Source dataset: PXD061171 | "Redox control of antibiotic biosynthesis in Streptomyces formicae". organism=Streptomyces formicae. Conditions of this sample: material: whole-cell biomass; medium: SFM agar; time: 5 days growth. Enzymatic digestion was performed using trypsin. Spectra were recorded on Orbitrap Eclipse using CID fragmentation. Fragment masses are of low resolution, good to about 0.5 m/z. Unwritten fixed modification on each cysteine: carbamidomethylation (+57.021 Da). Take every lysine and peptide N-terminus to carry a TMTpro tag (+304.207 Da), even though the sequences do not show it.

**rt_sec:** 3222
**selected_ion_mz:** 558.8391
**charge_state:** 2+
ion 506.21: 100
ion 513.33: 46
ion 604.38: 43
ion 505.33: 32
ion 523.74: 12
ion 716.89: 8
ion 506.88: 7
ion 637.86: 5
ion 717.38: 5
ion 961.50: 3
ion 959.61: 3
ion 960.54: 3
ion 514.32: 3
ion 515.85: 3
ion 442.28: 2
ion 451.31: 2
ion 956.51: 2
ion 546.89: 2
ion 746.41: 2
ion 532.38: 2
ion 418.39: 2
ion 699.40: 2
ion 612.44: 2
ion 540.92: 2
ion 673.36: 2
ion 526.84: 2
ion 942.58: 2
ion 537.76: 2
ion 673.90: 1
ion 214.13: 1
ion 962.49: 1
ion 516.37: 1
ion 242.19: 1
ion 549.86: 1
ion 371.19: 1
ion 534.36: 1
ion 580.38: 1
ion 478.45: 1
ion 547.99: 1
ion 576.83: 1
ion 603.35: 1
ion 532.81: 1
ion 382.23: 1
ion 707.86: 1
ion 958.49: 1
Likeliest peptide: IADPAAVR (moderate, 65%) / LADPAAVR (very weak, 10%)
Ions assigned (best match):
ion	m/z
y5	513.33
b3	604.38
y5 iso1	514.32